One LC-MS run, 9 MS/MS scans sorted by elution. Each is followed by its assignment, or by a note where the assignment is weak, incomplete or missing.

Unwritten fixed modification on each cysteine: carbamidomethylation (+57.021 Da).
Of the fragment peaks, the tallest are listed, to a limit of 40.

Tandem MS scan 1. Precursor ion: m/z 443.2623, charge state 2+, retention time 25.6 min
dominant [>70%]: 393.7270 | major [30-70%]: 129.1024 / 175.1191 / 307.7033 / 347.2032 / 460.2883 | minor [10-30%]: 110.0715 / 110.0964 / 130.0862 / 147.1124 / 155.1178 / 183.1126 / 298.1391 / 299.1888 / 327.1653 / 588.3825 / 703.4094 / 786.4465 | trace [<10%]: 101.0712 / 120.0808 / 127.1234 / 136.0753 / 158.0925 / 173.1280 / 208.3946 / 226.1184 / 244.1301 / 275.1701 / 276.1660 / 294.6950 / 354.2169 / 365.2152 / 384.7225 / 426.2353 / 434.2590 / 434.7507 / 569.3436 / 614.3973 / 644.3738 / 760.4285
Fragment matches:
* 155.1178 = a(2)
* 158.0925 = y(1)-NH3
* 175.1191 = y(1)
* 183.1126 = b(2)
* 244.1301 = DK internal
* 276.1660 = y(2)
* 294.6950 = y(5)^2+
* 298.1391 = b(3)
* 347.2032 = y(3)
* 426.2353 = b(4)
* 434.2590 = prec-H2O^2+
* 434.7507 = prec-NH3^2+
* 460.2883 = y(4)
* 588.3825 = y(5)
* 703.4094 = y(6)
* 760.4285 = y(7)
Matches:
* (+26.02)-VGDKIATR, probability 65%

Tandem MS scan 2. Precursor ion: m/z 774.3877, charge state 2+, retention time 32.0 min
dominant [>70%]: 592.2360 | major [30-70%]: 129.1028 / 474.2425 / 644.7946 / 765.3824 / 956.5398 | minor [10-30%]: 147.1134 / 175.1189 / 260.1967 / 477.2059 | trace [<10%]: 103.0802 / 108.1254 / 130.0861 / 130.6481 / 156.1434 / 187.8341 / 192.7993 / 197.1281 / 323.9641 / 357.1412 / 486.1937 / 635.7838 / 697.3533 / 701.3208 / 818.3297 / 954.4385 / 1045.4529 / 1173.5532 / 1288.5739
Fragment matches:
* 129.1028 = y(1)-H2O
* 130.0861 = y(1)-NH3
* 147.1134 = y(1)
* 260.1967 = y(2)
* 477.2059 = b(3)
* 592.2360 = b(4)
* 635.7838 = b(10)-H2O^2+
* 644.7946 = b(10)^2+
* 697.3533 = PEVQKD internal
* 765.3824 = prec-H2O^2+
* 818.3297 = b(6)
* 956.5398 = y(8)
* 1045.4529 = b(8)
* 1173.5532 = b(9)
* 1288.5739 = b(10)
Matches:
* (+42.01)-RYDDPEVQKDIK, probability 70%

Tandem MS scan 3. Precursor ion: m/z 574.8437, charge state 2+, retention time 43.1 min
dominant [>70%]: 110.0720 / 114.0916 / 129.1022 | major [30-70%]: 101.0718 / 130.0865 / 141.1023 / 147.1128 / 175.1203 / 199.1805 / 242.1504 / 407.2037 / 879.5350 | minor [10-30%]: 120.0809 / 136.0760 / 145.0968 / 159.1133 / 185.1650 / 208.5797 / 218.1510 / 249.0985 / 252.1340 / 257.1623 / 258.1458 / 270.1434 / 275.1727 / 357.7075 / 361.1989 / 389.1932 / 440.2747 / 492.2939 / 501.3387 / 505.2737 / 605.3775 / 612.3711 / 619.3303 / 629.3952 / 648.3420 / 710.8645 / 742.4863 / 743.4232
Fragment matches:
* 101.0718 = imm. Q
* 110.0720 = imm. H
* 114.0916 = a(1)
* 129.1022 = y(1)-H2O
* 130.0865 = y(1)-NH3
* 147.1128 = y(1)
* 242.1504 = a(2)
* 252.1340 = b(2)-H2O
* 257.1623 = y(2)-H2O
* 258.1458 = y(2)-NH3
* 270.1434 = b(2)
* 275.1727 = y(2)
* 389.1932 = b(3)-H2O
* 407.2037 = b(3)
* 440.2747 = y(7)^2+
* 492.2939 = HIQL internal
* 501.3387 = y(4)
* 612.3711 = y(5)-NH3
* 629.3952 = y(5)
* 648.3420 = b(5)
* 742.4863 = y(6)
* 743.4232 = b(6)-H2O
* 879.5350 = y(7)
Matches:
* (+42.01)-VQHIQLLQK, probability 85%
Matched intensity: 67%; Bond coverage: 6 of 8; Order not fixed by the main ion series: V1-Q2

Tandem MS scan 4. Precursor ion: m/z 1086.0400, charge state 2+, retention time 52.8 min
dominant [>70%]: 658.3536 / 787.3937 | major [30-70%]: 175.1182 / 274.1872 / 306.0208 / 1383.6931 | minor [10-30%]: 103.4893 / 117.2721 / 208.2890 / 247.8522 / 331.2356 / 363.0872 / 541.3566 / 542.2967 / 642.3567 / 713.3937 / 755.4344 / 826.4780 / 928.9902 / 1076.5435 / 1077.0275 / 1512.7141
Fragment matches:
* 175.1182 = y(1)
* 274.1872 = y(2)
* 542.2967 = LIWE internal
* 658.3536 = y(6)
* 787.3937 = y(7)
* 928.9902 = y(16)^2+
* 1076.5435 = prec-H2O^2+
* 1077.0275 = prec-NH3^2+
* 1383.6931 = b(12)
* 1512.7141 = b(13)
Matches:
* SPESVALIWERDEPGTEVR picked at isotope +1, probability 90%
Matched intensity: 62%; Bond coverage: 5 of 18; Order not fixed by the main ion series: S1-E3, S4-D12, P14-E17

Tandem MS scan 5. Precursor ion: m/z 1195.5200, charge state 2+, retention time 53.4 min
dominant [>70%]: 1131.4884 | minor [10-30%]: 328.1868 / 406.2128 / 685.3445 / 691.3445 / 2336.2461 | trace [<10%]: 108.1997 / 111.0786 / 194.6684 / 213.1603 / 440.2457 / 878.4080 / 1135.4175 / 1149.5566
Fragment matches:
* 213.1603 = b(2)
* 328.1868 = b(3)
* 406.2128 = y(3)
* 685.3445 = b(6)
* 691.3445 = y(6)
* 1131.4884 = y(11)-NH3
Matches:
* LVDVEEMNYM(+15.99)AAEGEGEVCVK picked at isotope +2, probability 35%
* LVDVEEM(+15.99)N(+0.98)YMAAEGEGEVCVK picked at isotope +1, probability 30%
* LVDVEEM(+15.99)NYMAAEGEGEVCVK picked at isotope +2, probability 20%

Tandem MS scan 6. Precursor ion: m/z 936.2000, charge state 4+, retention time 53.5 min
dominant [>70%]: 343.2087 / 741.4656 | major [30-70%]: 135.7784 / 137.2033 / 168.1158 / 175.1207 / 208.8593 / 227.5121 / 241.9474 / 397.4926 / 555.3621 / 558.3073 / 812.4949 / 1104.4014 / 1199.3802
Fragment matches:
* 175.1207 = y(1)
* 343.2087 = y(3)
* 555.3621 = y(5)
* 741.4656 = y(7)
* 812.4949 = y(8)
Matches:
* SENNSSNSDIVHVEKEEVPEGM(+15.99)EEAAVASVVLPAR picked at isotope +3, probability 25%
* SENNSSN(+0.98)SDIVHVEKEEVPEGM(+15.99)EEAAVASVVLPAR picked at isotope +2, probability 10%
* SEN(+0.98)NSSNSDIVHVEKEEVPEGM(+15.99)EEAAVASVVLPAR picked at isotope +2, probability 10%
* SENN(+0.98)SSNSDIVHVEKEEVPEGM(+15.99)EEAAVASVVLPAR picked at isotope +2, probability 10%
The extra dalton could be deamidation or an isotope peak.

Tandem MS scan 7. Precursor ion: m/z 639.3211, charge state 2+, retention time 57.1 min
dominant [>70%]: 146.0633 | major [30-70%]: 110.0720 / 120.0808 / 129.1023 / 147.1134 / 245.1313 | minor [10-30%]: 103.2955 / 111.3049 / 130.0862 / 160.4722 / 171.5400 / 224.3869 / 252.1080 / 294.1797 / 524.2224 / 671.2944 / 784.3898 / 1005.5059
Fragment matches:
* 110.0720 = imm. H
* 120.0808 = imm. F
* 129.1023 = y(1)-H2O
* 130.0862 = y(1)-NH3
* 146.0633 = a(1)
* 147.1134 = y(1)
* 245.1313 = a(2)
* 252.1080 = NH internal
* 294.1797 = y(2)
* 524.2224 = b(4)
* 671.2944 = b(5)
* 784.3898 = b(6)
* 1005.5059 = y(8)
Matches:
* (+42.01)-MVNHFIAEFK, probability 85%
Matched intensity: 88%; Bond coverage: 6 of 9; Order not fixed by the main ion series: M1-V2, N3-H4, A7-E8

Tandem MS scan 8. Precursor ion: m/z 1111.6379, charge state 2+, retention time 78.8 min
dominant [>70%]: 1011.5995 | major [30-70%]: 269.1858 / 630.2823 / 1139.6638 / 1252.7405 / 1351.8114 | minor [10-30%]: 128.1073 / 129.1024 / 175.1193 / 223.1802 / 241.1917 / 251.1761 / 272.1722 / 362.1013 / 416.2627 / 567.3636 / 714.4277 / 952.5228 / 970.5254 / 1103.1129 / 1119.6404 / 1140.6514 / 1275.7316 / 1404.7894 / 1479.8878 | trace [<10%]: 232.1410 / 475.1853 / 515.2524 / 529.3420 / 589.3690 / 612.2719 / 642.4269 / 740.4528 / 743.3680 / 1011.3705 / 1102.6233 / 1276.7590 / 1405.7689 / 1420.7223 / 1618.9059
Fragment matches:
* 128.1073 = a(1)
* 175.1193 = y(1)
* 241.1917 = a(2)
* 251.1761 = b(2)-H2O
* 269.1858 = b(2)
* 272.1722 = y(2)
* 362.1013 = MDD internal
* 475.1853 = LMDD internal
* 515.2524 = b(4)
* 567.3636 = y(5)
* 612.2719 = b(5)-H2O
* 630.2823 = b(5)
* 714.4277 = y(6)
* 740.4528 = y(13)^2+
* 743.3680 = b(6)
* 952.5228 = b(8)-H2O
* 970.5254 = b(8)
* 1011.5995 = y(9)
* 1102.6233 = prec-H2O^2+
* 1103.1129 = prec-NH3^2+
* 1139.6638 = y(10)
* 1252.7405 = y(11)
* 1351.8114 = y(12)
* 1479.8878 = y(13)
Matches:
* (+42.01)-LLMDDLKVLQPTVFPVVPR, probability 85%
Matched intensity: 79%; Bond coverage: 12 of 18; Order not fixed by the main ion series: L1-L2, M3-D4, P11-V13, P15-V17

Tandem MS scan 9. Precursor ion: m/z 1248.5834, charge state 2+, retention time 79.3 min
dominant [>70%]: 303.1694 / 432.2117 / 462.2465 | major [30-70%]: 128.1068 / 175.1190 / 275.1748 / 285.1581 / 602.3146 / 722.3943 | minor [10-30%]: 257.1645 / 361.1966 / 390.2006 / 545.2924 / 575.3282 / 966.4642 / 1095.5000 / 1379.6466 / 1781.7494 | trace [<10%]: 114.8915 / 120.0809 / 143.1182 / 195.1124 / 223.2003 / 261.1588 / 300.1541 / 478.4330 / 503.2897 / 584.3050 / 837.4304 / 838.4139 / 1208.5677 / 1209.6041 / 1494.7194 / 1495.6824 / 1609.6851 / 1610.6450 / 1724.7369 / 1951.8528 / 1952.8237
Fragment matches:
* 120.0809 = imm. F
* 128.1068 = a(1)
* 175.1190 = y(1)
* 261.1588 = FI internal
* 275.1748 = a(2)
* 285.1581 = b(2)-H2O
* 300.1541 = ELG internal
* 303.1694 = b(2)
* 361.1966 = y(2)
* 390.2006 = FEL internal
* 432.2117 = b(3)
* 462.2465 = y(3)
* 545.2924 = b(4)
* 575.3282 = y(4)
* 584.3050 = b(5)-H2O
* 602.3146 = b(5)
* 722.3943 = y(5)
* 837.4304 = y(6)
* 966.4642 = y(7)
* 1095.5000 = y(8)
* 1379.6466 = y(11)
* 1609.6851 = y(13)
* 1724.7369 = y(14)
* 1781.7494 = y(15)
* 1951.8528 = y(17)
Matches:
* (+42.01)-IFELGLGDDDGNLEEDFITWR, probability 85%
Matched intensity: 90%; Bond coverage: 16 of 20; Order not fixed by the main ion series: I1-F2, G11-L13

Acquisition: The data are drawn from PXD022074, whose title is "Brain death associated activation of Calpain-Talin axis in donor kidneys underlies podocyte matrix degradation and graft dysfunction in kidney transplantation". Sample organism: Homo sapiens. Conditions of this sample: run type: fraction series; material: kidney cortex biopsy, pooled; fraction: gel slice 10. The proteins underwent trypsin digestion. Data were collected on Q Exactive HF.